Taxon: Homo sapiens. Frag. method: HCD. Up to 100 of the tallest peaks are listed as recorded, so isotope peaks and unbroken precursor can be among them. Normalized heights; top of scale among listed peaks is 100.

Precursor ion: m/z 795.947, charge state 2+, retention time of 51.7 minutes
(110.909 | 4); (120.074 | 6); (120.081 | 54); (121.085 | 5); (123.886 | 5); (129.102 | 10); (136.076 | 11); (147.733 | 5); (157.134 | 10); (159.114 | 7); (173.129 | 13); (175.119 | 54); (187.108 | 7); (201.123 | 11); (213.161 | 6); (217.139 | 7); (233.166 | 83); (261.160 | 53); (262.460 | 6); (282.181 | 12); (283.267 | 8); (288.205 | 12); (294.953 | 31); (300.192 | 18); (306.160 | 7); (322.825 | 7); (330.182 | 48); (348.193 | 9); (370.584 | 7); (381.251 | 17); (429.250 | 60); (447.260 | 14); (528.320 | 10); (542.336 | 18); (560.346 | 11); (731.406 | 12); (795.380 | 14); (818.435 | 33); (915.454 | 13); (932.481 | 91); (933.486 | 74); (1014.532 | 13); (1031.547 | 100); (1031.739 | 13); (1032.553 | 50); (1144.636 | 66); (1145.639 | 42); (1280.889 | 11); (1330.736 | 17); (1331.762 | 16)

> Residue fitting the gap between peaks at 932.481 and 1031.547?
The difference is 99.066, which corresponds to valine (V), residue mass 99.068.

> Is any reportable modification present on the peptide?
None.

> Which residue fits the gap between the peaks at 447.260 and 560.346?
Here the gap is 113.086, a match for leucine or isoleucine (L/I) with its residue mass of 113.084.

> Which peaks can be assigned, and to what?
y1 at 175.119, y2 at 288.205, y6 at 731.406, y7 at 818.435, y8 at 932.481, y9 at 1031.547, y10 at 1144.636, y12 at 1330.736, b2 at 261.160, b3 at 348.193, b4 at 447.260, b5 at 560.346, y8-NH3 at 915.454, y9-NH3 at 1014.532, b3-H2O at 330.182, b4-H2O at 429.250, b5-H2O at 542.336, a2 at 233.166, int. SV-CO at 159.114, int. IS-CO at 173.129, int. SV at 187.108, int. IS at 201.123, int. VL at 213.161, int. ISV-H2O at 282.181, int. ISV at 300.192, F immonium at 120.081, F immonium iso1 at 121.085, y8 iso1 at 933.486, y9 iso1 at 1032.553, y10 iso1 at 1145.639

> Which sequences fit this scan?
  FISVLVNSNSELIR (0.99)

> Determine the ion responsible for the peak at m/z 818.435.
What appears at m/z 818.435 is y7, namely the last 7 residues (SNSELIR), charge 1+.

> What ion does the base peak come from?
You are looking at y9 at m/z 1031.547, which corresponds to the last 9 residues (VNSNSELIR), charge 1+.

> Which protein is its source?
AP-2 complex subunit alpha-1 (AP2A1, O95782), residues 97 to 110; the same sequence is also encoded elsewhere (other genes: 1).